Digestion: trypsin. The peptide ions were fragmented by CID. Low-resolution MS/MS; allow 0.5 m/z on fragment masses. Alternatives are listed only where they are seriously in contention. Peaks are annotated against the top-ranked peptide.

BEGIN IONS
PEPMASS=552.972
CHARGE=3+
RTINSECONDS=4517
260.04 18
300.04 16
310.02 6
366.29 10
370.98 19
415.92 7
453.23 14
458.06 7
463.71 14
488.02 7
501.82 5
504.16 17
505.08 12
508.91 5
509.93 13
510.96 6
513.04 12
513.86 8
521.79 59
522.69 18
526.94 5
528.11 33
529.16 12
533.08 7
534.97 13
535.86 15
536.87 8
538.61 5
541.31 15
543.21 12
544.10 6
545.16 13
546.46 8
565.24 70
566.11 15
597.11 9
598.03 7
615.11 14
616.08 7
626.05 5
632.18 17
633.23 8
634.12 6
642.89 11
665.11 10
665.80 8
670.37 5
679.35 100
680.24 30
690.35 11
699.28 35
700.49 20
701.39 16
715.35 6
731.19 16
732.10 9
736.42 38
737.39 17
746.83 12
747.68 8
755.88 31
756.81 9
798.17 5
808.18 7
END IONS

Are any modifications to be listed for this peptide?
No, none to report.

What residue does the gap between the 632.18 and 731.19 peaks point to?
The two peaks differ by 99.01; this matches valine (V), residue mass 99.07.

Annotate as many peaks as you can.
260.04,y2
504.16,y4
632.18,y5
731.19,y6
366.29,y6^2
521.79,y9^2
565.24,y10^2
736.42,y14^2
528.11,b6
615.11,b7
463.71,b10^2
642.89,b13^2
699.28,b14^2
755.88,b15^2
310.02,b4-H2O
597.11,b7-H2O
690.35,b14-H2O^2
300.04,a4
529.16,b6+i
616.08,b7+i
633.23,y5+i
732.10,y6+i

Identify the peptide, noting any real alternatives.
GQAASISPDVVQMLLK
Estimated probability: 0.99